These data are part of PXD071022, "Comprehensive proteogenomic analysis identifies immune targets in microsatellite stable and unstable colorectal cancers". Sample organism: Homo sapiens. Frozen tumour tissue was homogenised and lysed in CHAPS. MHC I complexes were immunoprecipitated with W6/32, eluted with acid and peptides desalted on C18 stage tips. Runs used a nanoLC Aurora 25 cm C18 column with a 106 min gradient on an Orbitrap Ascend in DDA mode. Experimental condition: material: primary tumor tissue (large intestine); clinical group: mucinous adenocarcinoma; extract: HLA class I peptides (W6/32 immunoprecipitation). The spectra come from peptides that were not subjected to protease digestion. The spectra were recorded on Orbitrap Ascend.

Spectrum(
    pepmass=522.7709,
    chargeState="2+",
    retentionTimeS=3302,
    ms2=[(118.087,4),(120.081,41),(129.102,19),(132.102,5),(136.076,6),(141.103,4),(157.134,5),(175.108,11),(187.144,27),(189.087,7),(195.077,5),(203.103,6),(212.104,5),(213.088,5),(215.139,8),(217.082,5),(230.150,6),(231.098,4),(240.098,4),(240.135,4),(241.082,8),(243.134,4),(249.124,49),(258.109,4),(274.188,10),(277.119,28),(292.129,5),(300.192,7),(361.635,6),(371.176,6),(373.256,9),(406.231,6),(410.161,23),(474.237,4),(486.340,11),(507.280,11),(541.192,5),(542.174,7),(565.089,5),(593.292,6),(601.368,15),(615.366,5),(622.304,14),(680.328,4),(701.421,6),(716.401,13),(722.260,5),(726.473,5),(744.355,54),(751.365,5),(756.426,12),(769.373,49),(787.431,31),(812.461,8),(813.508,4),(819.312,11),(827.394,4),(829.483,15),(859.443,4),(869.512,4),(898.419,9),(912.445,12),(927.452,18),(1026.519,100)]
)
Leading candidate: QEADDIVRV
Assignment confidence: 0.99
Modifications: none
Theoretical neutral mass: 1043.5247 Da
Intensity explained: 17%
Bonds covered: 7 of 8
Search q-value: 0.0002
Organism: Homo sapiens
Precursor neutral mass: 1043.527 Da
Residues whose order the peaks leave open: Q1-E2
Interpreted peaks: {"118.087": "y1", "240.098": "b2-H2O", "241.082": "b2-NH3", "258.109": "b2", "274.188": "y2", "373.256": "y3", "486.340": "y4", "541.192": "b5-H2O", "542.174": "b5-NH3", "601.368": "y5", "716.401": "y6", "787.431": "y7", "927.452": "b8"}